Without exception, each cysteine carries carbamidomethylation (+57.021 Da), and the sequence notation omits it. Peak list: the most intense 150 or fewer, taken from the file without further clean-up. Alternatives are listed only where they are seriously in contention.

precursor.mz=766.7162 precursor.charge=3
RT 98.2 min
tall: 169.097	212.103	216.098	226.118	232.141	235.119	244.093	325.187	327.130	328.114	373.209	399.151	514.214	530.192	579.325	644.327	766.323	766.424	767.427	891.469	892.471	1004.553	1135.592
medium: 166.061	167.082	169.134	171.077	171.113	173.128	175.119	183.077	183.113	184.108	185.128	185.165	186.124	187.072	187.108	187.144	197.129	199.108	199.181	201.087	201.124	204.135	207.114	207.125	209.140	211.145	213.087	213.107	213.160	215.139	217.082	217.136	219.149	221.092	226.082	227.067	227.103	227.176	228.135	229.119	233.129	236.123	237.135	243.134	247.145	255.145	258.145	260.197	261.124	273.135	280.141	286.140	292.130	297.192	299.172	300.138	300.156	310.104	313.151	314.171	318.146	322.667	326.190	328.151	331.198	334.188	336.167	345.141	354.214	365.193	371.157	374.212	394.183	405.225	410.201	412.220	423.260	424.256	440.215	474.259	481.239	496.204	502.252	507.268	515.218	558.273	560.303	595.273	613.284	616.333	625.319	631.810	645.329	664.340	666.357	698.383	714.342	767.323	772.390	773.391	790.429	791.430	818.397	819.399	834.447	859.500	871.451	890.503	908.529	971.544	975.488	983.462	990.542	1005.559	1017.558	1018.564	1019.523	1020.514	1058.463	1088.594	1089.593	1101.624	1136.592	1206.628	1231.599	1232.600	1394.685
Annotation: [(260.197, "y2"), (280.141, "b3"), (322.667, "b7++"), (394.183, "b5"), (423.260, "y3"), (481.239, "b10++"), (507.268, "b6"), (558.273, "b12-H2O++"), (616.333, "a7"), (625.319, "y5"), (631.810, "b13-H2O++"), (644.327, "b7"), (645.329, "b7 13C"), (714.342, "b14++"), (772.390, "y6"), (773.391, "y6 13C"), (819.399, "y14-NH3++"), (871.451, "y7")]
Candidate sequences:
  AAHGGLHPYGATFFVFSDYLK 0.80

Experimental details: The sample was sourced from Staphylococcus aureus. Sample conditions: strain: SA191REV (sequence type 239); material: cells; medium: LB. Enzyme used for proteolysis: trypsin. Run on Q Exactive HF.